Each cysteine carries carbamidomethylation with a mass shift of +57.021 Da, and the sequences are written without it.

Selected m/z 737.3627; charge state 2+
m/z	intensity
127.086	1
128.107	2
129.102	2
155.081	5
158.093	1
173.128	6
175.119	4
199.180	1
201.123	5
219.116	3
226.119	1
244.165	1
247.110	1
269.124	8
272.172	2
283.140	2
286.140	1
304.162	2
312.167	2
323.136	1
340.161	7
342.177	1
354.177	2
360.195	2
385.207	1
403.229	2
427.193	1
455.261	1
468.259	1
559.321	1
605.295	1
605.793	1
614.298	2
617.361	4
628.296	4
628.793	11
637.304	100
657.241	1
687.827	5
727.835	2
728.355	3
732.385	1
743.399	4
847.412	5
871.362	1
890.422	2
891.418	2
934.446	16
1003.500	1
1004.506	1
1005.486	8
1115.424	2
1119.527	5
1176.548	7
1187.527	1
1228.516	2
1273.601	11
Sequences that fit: {"VTPGNASS(fo)DTIVER": "fairly high"}
Share of listed intensity explained: 80%; Backbone bonds with an ion: 12 of 13; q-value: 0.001; Observed mass: 1472.711 Da; Stretches of unproven order: T10-I11
Peak labels:
127.086	1	internal-PG-CO
128.107	2	?
129.102	2	?
155.081	5	internal-PG
158.093	1	y1-NH3
173.128	6	a2
175.119	4	y1
199.180	1	?
201.123	5	b2
219.116	3	?
226.119	1	?
244.165	1	?
247.110	1	?
269.124	8	internal-PGN
272.172	2	?
283.140	2	?
286.140	1	?
304.162	2	y2
312.167	2	?
323.136	1	?
340.161	7	internal-PGNA
342.177	1	?
354.177	2	?
360.195	2	?
385.207	1	?
403.229	2	y3
427.193	1	internal-PGNAS
455.261	1	?
468.259	1	?
559.321	1	?
605.295	1	?
605.793	1	?
614.298	2	?
617.361	4	y5
628.296	4	y12-H2O^2
628.793	11	y12-NH3^2
637.304	100	y12^2
657.241	1	?
687.827	5	y13^2
727.835	2	?
728.355	3	prec-H2O^2
732.385	1	y6
743.399	4	?
847.412	5	y7
871.362	1	?
890.422	2	?
891.418	2	?
934.446	16	y8
1003.500	1	?
1004.506	1	?
1005.486	8	y9
1115.424	2	?
1119.527	5	y10
1176.548	7	y11
1187.527	1	?
1228.516	2	?
1273.601	11	y12

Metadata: Enzyme: trypsin. Fragmentation was carried out by HCD, with Q Exactive as the instrument.